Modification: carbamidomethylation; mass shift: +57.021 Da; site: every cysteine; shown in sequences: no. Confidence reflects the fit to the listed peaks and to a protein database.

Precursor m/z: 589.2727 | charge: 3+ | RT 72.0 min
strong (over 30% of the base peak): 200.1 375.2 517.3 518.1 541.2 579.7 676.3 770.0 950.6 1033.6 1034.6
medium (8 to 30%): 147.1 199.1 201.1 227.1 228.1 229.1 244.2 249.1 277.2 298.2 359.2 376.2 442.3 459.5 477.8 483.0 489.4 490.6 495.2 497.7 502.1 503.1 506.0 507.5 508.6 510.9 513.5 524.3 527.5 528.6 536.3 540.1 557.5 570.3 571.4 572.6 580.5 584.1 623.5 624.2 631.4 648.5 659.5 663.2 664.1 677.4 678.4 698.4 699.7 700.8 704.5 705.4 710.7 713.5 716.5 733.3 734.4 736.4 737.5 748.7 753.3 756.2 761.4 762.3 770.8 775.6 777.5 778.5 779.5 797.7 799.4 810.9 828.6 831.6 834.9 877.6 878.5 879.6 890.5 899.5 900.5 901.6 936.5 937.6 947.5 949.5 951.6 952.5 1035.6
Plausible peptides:
  NIMDQMPPYYAASHK (confident, 99%)
Elemental formula: C78H116N20O23S2
Precursor mass error: -0.1 ppm
Intensity explained: 28%
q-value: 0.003
Protein match: THO complex subunit 2 (THOC2, Q8NI27)
Protein positions: 363-377
Protein's organism: Homo sapiens
Peptide ends: one end was not made by the enzyme
Peak assignments: 147.1 [y1] | 200.1 [a2] | 228.1 [b2] | 359.2 [b3] | 442.3 [y4] | 517.3 [y9++] | 676.3 [y6] | 698.4 [b12++] | 704.5 [y12++] | 733.3 [b6] | 770.0 [y13++] | 936.5 [y8] | 937.6 [y8 M+1] | 1033.6 [y9] | 1034.6 [y9 M+1]

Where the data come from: Organism: Homo sapiens. Sample details: strain: HEK293 Flp-In T-REx; material: centrosome-nucleus complexes; extract: streptavidin pull-down (BioID). Cleaved with trypsin. Mass spectrometer: Orbitrap Fusion. Fragmentation method: CID. Low-resolution MS/MS; allow 0.5 m/z on fragment masses.